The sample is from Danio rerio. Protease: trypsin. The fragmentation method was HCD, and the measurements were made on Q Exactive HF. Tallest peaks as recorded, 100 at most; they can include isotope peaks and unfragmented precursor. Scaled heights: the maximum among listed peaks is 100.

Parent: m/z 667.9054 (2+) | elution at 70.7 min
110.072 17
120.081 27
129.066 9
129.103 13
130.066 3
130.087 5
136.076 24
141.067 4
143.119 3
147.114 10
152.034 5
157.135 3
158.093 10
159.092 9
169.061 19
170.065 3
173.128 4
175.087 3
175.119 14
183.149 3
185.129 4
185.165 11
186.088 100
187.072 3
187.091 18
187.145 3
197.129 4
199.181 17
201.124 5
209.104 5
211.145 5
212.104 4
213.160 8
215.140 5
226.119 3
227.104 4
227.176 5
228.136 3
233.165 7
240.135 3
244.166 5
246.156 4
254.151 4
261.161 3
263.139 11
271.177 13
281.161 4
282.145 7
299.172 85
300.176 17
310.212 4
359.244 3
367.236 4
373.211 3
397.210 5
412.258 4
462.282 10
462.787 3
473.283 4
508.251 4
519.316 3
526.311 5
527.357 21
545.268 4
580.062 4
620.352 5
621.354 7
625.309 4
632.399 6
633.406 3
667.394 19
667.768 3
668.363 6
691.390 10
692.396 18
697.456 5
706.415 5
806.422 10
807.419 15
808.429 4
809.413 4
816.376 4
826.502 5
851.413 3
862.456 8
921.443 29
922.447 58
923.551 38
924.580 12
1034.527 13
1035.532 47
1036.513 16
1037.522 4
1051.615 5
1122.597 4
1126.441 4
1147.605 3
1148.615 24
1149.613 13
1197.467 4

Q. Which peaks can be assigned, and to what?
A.
| m/z | ion |
|---|---|
| 147.114 | y1+ |
| 527.357 | y5+ |
| 697.456 | y7+ |
| 826.502 | y8+ |
| 923.551 | y9+ |
| 462.282 | y9++ |
| 186.088 | b2+ |
| 299.172 | b3+ |
| 412.258 | b4+ |
| 129.103 | y1-H2O+ |
| 130.087 | y1-NH3+ |
| 201.124 | y2-NH3+ |
| 169.061 | b2-NH3+ |
| 281.161 | b3-H2O+ |
| 282.145 | b3-NH3+ |
| 620.352 | b6-H2O+ |
| 158.093 | a2+ |
| 271.177 | a3+ |
| 310.212 | IPV internal |
| 367.236 | GIPV internal |
| 397.210 | LPEG internal |
| 170.065 | b2-NH3+ isotope |
| 187.091 | b2+ isotope |
| 300.176 | b3+ isotope |
| 462.787 | y9++ isotope |

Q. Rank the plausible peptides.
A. NALLPEGIPVLAK
Confidence: almost certain, 99%
Likely co-fragmented peptide: GQLIDDAFNLAR, 2+, precursor 666.85. Ions: y1+ 175.119, y2+ 246.156, y4+ 473.283, y6+ 691.390, y7+ 806.422, y8+ 921.443, y9+ 1034.527, y10+ 1147.605